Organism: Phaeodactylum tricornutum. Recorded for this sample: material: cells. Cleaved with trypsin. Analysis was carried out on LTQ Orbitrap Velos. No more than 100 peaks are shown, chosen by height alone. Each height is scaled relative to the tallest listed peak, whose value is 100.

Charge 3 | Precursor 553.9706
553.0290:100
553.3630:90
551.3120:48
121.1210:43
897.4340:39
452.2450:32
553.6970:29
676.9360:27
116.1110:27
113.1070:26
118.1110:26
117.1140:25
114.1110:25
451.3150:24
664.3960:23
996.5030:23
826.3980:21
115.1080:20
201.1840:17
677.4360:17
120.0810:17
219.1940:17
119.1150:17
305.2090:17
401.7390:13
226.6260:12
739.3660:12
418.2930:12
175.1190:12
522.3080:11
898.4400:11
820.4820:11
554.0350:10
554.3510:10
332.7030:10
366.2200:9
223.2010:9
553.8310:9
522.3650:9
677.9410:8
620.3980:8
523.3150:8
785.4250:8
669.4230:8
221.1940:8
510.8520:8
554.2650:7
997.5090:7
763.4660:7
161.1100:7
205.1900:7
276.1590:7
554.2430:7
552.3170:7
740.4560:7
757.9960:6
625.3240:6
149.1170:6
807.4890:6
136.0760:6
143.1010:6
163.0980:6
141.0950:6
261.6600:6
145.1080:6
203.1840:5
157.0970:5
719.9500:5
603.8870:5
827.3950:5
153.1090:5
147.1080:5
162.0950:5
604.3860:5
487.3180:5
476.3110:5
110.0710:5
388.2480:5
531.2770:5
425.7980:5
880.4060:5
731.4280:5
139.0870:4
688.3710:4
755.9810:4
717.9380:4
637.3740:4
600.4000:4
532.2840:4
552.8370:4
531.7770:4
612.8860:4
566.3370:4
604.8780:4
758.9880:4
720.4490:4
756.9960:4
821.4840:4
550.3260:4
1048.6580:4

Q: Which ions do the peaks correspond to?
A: y1 at 175.1190; y4 at 522.3080; y4 2+ at 261.6600; y5 at 625.3240; y6 at 739.3660; y7 at 826.3980; y8 at 897.4340; y9 at 996.5030; b1 at 452.2450; b2 at 551.3120; b3 at 664.3960; b4 at 763.4660; y8-NH3 at 880.4060; b2-CH4SO at 487.3180; b3-CH4SO at 600.4000; imm. H at 110.0710; intact tag at 305.2090; reporter at 113.1070; reporter at 114.1110; reporter at 115.1080; reporter at 116.1110; reporter at 117.1140; reporter at 118.1110; reporter at 119.1150; reporter at 121.1210; b2 isotope at 552.3170; y7 isotope at 827.3950; y8 isotope at 898.4400; y9 isotope at 997.5090

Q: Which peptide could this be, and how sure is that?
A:
  [iTRAQ8plex]-M[Oxidation]VLVASNCPHLR	99%

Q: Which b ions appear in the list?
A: b1, b2, b3 and b4.

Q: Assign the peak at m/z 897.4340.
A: m/z 897.4340 is assigned as y8, that is, the last 8 residues (ASNCPHLR), charge 1+.

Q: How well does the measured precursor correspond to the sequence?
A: The theoretical value, m/z 553.9707, yields a relative error of -0.2 ppm.